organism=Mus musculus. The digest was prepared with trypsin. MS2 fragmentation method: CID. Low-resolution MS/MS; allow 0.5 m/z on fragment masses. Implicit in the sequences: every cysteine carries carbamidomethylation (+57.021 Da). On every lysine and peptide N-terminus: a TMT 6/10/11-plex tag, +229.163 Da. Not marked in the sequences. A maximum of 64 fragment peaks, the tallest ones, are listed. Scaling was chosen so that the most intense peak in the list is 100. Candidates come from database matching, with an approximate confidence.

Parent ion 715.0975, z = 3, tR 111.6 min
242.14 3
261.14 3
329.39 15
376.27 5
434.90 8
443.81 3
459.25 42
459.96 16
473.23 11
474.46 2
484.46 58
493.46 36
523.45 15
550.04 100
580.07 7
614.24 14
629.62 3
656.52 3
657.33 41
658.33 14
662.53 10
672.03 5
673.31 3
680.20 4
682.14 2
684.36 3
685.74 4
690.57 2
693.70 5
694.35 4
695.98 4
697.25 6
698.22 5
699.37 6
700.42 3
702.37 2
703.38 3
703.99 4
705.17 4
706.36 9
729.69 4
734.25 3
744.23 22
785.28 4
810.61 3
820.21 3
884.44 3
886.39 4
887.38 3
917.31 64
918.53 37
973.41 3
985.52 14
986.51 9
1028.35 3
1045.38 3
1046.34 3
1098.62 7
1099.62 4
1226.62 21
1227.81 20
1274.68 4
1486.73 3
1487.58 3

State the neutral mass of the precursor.
Computed: 2142.271 Da. Method: (m/z − 1.00728) × 3.

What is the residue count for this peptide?
15 residues long.

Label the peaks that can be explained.
y1 +K (376.27), y2 +P (473.23), y4 +PS (657.33), y4^2 (329.39), y6 +PY (917.31), y6^2 (459.25), y7 +Q (1045.38), y7^2 (523.45), b5 (785.28), b6 +T (886.39), b7 +V (985.52), b7^2 (493.46), b8 +I (1098.62), b8^2 (550.04), b9 +Q (1226.62), b9^2 (614.24), b10^2 +P (662.53), b11 +Y (1486.73), b11^2 (744.23), b7-18^2 (484.46), y4 isotope (658.33), b6 isotope (887.38), b7 isotope (986.51), b8 isotope (1099.62), b9 isotope (1227.81), b11 isotope (1487.58)

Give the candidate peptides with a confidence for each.
ESILLTVIQPYPSPK (99%)